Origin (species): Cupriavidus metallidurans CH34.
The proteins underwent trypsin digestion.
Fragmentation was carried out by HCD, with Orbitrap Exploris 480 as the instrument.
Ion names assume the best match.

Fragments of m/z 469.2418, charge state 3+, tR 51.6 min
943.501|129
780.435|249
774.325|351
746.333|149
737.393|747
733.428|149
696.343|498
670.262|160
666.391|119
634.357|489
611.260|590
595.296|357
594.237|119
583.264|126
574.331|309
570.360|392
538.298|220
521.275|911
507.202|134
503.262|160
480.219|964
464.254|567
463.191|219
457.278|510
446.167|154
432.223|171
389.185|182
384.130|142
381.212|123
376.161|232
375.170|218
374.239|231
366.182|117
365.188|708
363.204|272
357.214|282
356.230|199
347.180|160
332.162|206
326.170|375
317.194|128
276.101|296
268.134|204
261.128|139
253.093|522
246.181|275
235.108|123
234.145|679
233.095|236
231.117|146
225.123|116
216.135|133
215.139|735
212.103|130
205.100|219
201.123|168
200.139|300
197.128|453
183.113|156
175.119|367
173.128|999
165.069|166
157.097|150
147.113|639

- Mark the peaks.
  175.119 y1, 538.298 y4, 666.391 y5, 780.435 y6, 943.501 y7, 201.123 b2, 521.275 y4-17, 183.113 b2-18, 173.128 a2

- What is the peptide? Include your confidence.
  ISDFYNKSYIR - very strong
Looks chimeric with: NIHDMYLM(+15.99)QVK (3+), giving 147.113 y1, 246.181 y2, 374.239 y3, 480.219 b4, 611.260 b5, 634.357 y5, 774.325 b6